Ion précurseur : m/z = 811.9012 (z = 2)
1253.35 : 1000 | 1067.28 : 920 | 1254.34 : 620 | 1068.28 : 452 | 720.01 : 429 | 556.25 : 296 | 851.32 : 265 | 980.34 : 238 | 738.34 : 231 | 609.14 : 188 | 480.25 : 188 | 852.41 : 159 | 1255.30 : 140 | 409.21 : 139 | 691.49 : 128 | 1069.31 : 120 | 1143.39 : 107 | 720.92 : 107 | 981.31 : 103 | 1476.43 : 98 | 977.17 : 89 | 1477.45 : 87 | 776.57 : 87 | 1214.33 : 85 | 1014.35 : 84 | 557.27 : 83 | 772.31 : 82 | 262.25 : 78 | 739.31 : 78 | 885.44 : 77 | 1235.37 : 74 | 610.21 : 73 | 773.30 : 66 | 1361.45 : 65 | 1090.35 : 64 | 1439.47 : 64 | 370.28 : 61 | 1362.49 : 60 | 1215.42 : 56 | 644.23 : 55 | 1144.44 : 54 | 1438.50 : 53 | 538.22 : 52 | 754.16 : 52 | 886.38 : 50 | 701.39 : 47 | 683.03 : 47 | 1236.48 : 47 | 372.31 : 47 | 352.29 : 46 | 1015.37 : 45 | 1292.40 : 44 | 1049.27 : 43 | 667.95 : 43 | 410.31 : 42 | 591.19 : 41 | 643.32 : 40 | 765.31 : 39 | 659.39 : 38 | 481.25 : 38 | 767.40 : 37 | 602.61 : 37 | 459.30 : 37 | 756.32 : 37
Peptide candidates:
* ALGKWSELEEAFDK (confidence 0.99)
Mods: none
Molecular formula: C74H111N17O24
Calculated monoisotopic mass: 1621.7988 Da
Precursor mass error: -6.7 ppm
Matched intensity: 86%
Source protein: Polyhydroxyalkanoate granule-associated protein GA2 (PP_5007, Q88D21)
Position in protein: 84-97
Precursor neutral mass: 1621.788 Da
Peak labels: 262.25 [y2]; 409.21 [y3]; 480.25 [y4]; 609.14 [y5]; 738.34 [y6]; 851.32 [y7]; 980.34 [y8]; 1067.28 [y9]; 1253.35 [y10]; 691.49 [y11²⁺]; 1438.50 [y12]; 720.01 [y12²⁺]; 776.57 [y13²⁺]; 370.28 [b4]; 556.25 [b5]; 643.32 [b6]; 772.31 [b7]; 885.44 [b8]; 1014.35 [b9]; 1143.39 [b10]; 1214.33 [b11]; 1361.45 [b12]; 1476.43 [b13]; 591.19 [y5-H2O]; 1049.27 [y9-H2O]; 1235.37 [y10-H2O]; 352.29 [b4-H2O]; 538.22 [b5-H2O]; 754.16 [b7-H2O]; 410.31 [y3 13C]; 481.25 [y4 13C]; 557.27 [b5 13C]; 610.21 [y5 13C]; 739.31 [y6 13C]; 852.41 [y7 13C]; 886.38 [b8 13C]; 981.31 [y8 13C]; 1015.37 [b9 13C]; 1068.28 [y9 13C]; 1144.44 [b10 13C]; 1215.42 [b11 13C]; 1254.34 [y10 13C]; 1362.49 [b12 13C]; 1477.45 [b13 13C]

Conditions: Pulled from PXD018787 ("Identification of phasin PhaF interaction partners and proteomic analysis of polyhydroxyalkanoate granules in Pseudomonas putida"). The sample comes from Pseudomonas putida KT2440. Sample details: strain: KT2440; material: soluble cell lysate, Ni-Sepharose eluate; treatment: His6-PhaF bait pull-down; medium: M63 nitrogen-limited minimal medium with 15 mM sodium octanoate; time: 24 hours; extract: Ni-Sepharose affinity elution. Digested with trypsin. Tandem mass spectra were obtained on LTQ Orbitrap Velos by means of CID fragmentation. Fragment tolerance: 0.5 m/z.